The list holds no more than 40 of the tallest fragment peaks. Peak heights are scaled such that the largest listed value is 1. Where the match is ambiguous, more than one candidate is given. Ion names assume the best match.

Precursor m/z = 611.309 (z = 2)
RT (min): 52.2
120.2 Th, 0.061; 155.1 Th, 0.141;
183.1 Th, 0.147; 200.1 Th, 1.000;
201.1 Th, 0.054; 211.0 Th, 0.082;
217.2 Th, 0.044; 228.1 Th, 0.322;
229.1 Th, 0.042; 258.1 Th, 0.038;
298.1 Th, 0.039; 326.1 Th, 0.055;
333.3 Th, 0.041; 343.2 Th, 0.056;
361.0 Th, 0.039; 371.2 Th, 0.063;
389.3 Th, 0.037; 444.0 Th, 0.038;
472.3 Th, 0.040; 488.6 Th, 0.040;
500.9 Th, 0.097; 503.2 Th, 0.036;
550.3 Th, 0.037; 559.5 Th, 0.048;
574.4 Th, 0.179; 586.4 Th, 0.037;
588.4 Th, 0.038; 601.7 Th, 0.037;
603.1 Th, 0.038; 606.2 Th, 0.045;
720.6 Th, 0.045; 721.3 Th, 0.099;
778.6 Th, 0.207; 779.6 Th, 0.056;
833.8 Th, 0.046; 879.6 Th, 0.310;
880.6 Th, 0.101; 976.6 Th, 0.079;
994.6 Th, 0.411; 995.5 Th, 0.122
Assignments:
389.3,y(3)
574.4,y(6)
721.3,y(7)
778.6,y(8)
879.6,y(9)
994.6,y(10)
228.1,b(2)
343.2,b(3)
500.9,b(5)
258.1,y(2)-H2O
371.2,y(3)-H2O
976.6,y(10)-H2O
211.0,b(2)-NH3
326.1,b(3)-NH3
200.1,a(2)
120.2,imm(F)
779.6,y(8) 13C
880.6,y(9) 13C
995.5,y(10) 13C
Proposed sequence: NLDTGFGGALEK
Confidence: secure, 99%
Not ruled out: none in contention
Modified residues: none; Chemical formula: C53H84N14O19; Intensity explained: 76%; Bonds covered: 6 of 11; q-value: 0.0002; Measured neutral mass: 1220.603 Da; Residues the ladder does not order: N1-L2, G7-A9, L10-K12

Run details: The sample originates from Methylorubrum extorquens PA1. Recorded for this sample: strain: PA1; material: bacterial cells. The proteins had been digested by trypsin. Setup: Orbitrap Fusion, HCD. Fragment masses are of low resolution, good to about 0.5 m/z.